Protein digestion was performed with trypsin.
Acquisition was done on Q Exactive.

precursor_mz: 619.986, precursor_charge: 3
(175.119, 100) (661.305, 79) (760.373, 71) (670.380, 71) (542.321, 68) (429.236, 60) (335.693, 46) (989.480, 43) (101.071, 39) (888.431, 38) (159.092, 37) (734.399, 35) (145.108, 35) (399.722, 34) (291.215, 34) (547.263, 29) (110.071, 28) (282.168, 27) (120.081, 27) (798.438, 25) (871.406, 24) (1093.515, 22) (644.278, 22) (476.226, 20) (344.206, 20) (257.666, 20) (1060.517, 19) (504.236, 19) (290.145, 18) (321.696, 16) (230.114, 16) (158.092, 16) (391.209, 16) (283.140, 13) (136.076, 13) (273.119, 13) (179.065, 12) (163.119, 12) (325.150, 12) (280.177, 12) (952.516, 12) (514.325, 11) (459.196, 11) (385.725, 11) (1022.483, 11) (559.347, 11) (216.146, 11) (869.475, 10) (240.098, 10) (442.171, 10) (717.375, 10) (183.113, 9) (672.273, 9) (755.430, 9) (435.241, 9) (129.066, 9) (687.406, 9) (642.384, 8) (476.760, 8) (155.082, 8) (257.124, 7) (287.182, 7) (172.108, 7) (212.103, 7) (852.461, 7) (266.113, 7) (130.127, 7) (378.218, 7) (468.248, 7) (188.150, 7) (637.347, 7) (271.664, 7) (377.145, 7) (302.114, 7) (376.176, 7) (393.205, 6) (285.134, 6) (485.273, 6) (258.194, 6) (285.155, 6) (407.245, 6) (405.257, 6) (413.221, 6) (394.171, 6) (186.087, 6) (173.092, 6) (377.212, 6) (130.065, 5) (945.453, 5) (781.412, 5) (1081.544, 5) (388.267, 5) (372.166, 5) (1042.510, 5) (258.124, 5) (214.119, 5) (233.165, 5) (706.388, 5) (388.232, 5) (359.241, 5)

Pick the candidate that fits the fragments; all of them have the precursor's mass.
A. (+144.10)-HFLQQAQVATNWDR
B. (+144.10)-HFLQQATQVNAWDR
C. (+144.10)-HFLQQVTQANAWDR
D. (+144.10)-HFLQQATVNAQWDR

Candidate B, (+144.10)-HFLQQATQVNAWDR.

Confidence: 99%
Peak annotations: 175.119 y(1); 661.305 y(5); 760.373 y(6); 670.380 b(4); 542.321 b(3); 429.236 b(2); 335.693 b(4)(2+); 989.480 y(8); 101.071 immonium Q; 888.431 y(7); 159.092 immonium W; 145.108 whole tag; 399.722 b(5)(2+); 547.263 y(4); 110.071 immonium H; 282.168 b(1); 120.081 immonium F; 798.438 b(5); 871.406 y(7)-NH3; 644.278 y(5)-NH3; 476.226 y(3); 1060.517 y(9); 290.145 y(2); 230.114 int(TQ); 158.092 y(1)-NH3; 391.209 b(5)-NH3(2+); 273.119 y(2)-NH3; 952.516 b(7)-H2O; 514.325 a(3); 459.196 y(3)-NH3; 869.475 b(6); 435.241 b(6)(2+); 642.384 a(4); 476.760 b(7)-H2O(2+); 155.082 int(AT-H2O); 257.124 int(QQ); 212.103 int(TQ-H2O); 271.664 b(3)(2+); 302.114 int(WD); 285.155 int(VNA); 186.087 int(NA); 173.092 int(AT); 781.412 b(5)-NH3; 372.166 int(NAW); 1042.510 y(9)-H2O; 258.124 int(AW); 214.119 int(VN)